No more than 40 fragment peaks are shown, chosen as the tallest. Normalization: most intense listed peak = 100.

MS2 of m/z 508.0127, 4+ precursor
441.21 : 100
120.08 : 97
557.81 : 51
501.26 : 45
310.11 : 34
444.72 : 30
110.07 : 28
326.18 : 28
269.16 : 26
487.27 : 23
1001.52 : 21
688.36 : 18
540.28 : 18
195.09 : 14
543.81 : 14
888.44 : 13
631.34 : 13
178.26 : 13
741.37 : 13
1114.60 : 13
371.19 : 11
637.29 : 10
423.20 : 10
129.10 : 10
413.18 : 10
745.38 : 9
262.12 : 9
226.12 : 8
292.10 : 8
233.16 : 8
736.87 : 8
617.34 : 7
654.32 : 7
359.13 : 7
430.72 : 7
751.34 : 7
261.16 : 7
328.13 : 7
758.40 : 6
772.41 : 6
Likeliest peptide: DKVNFHFILFNNVDGHL (confidence 98%)
Modifications: none; Formula: C95H137N25O25; Precursor mass error: -0.0 ppm; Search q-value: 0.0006; From protein: Ubiquitin carboxyl-terminal hydrolase isozyme L1 (UCHL1, P09936); Taxon: Homo sapiens; Measured neutral mass: 2028.022 Da; Order not fixed by the main ion series: D1-H6, H16-L17
What each peak is: y2 269.16 | y3 326.18 | y4 441.21 | y5 540.28 | y6 654.32 | b6 741.37 | b6++ 371.19 | b7 888.44 | b7++ 444.72 | b8 1001.52 | b8++ 501.26 | b9 1114.60 | b9++ 557.81 | b10++ 631.34 | b11++ 688.36 | b12++ 745.38 | y4-H2O 423.20 | y6-NH3 637.29 | y7-NH3 751.34 | b2-H2O 226.12 | b12-NH3++ 736.87 | int GH 195.09 | int FI-CO 233.16 | int FI 261.16 | int NF 262.12 | int DGH 310.11 | imm(H) 110.07 | imm(F) 120.08

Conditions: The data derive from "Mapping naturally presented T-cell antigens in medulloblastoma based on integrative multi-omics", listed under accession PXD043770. The biological source of the sample is Homo sapiens. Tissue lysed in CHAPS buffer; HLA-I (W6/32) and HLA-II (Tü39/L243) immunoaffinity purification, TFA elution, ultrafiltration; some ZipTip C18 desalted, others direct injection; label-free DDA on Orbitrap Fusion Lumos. Sample conditions: material: brain tumor tissue; clinical group: medulloblastoma; extract: HLA class II immunoprecipitation (Tü39 and L243). A protease was not used on the sample before the peptides were measured. Measured on Orbitrap Fusion Lumos (HCD).